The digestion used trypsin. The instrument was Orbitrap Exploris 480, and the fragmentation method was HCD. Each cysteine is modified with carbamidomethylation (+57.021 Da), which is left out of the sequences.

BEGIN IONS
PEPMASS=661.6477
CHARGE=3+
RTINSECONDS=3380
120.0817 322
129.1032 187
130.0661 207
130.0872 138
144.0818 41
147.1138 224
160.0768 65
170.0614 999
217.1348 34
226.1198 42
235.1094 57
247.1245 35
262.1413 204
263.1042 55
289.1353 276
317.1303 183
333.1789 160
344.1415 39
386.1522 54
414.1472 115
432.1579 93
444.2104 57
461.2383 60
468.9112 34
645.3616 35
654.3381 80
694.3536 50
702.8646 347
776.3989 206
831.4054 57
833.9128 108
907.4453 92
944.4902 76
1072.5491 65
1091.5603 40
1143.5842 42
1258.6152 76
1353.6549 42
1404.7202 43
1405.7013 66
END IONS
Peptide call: unassigned
Measured neutral mass: 1981.921 Da